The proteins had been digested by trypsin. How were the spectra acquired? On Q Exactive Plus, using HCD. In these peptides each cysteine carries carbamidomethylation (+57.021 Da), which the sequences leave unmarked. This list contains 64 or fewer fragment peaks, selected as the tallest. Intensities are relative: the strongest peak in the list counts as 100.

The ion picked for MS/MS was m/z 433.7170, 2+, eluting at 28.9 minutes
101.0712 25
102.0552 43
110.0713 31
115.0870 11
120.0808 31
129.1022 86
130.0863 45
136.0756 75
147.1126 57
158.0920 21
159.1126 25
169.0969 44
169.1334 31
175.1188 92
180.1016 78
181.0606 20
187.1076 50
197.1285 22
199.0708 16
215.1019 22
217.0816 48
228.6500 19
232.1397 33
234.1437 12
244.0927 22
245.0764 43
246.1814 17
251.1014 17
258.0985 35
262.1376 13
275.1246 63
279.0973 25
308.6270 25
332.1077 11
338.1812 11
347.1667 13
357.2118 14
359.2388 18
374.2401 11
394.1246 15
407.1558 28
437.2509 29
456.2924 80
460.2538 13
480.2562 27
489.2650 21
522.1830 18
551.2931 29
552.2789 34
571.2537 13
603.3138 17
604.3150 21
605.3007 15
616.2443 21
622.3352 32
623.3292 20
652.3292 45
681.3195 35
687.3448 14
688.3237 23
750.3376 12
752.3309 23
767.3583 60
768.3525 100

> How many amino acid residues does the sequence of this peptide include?
7 residues.

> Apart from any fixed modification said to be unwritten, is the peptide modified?
No modification to report.

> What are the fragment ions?
m/z 147.1126: y1 +K
m/z 246.1814: y2 +V
m/z 374.2401: y3 +Q
m/z 489.2650: y4 +D
m/z 652.3292: y5 +Y
m/z 767.3583: y6 +D
m/z 215.1019: b2 +VD
m/z 129.1022: y1-H2O
m/z 130.0863: y1-NH3
m/z 357.2118: y3-NH3
m/z 750.3376: y6-NH3
m/z 187.1076: a2
m/z 394.1246: internal-DYD
m/z 407.1558: internal-YDQ
m/z 522.1830: internal-DYDQ
m/z 101.0712: imm Q
m/z 136.0756: imm Y

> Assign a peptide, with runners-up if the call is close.
1. VDYDQVK: 99%

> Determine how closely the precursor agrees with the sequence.
Compared with the calculated m/z (433.7164), the error amounts to +1.5 ppm.